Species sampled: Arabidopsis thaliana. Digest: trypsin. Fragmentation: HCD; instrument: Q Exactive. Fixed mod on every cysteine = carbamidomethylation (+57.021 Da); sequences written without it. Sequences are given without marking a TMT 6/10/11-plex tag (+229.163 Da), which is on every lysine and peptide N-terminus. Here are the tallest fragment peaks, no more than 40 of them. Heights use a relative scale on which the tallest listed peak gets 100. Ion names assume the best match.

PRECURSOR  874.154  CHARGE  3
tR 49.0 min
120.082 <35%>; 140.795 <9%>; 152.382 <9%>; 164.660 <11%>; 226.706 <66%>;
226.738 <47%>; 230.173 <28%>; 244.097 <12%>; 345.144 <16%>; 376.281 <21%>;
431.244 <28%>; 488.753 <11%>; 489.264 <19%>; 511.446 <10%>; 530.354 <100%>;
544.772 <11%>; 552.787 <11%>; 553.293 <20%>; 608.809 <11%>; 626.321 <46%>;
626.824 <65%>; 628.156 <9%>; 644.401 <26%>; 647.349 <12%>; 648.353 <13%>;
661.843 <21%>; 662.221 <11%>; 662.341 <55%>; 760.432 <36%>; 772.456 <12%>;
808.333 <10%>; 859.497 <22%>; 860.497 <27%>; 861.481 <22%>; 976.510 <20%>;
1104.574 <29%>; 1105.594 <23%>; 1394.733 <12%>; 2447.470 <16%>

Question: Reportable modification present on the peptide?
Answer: None to report.

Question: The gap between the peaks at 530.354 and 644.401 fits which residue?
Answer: Subtraction gives 114.047, which matches the residue mass of asparagine (N) (114.043).

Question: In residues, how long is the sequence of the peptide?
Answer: Residue count: 21.

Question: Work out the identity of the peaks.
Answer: 530.354 [y3+]; 760.432 [b5+]; 120.082 [F immonium]; 1104.574 [b8+]; 230.173 [whole tag]; 644.401 [y4+]; 1105.594 [b8+ 13C]; 859.497 [y6+]; 861.481 [b6+]; 376.281 [y1+]; 976.510 [b7+]; 345.144 [int TDQ]; 772.456 [y5+]; 647.349 [b4+]

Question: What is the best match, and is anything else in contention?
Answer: MATNLTDQFAALAALSQNPGK [confident, 99%]

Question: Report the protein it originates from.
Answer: Puromycin-sensitive aminopeptidase (MPA1, Q8H0S9), residues 719 to 739 (other genes whose proteins hold it: 5).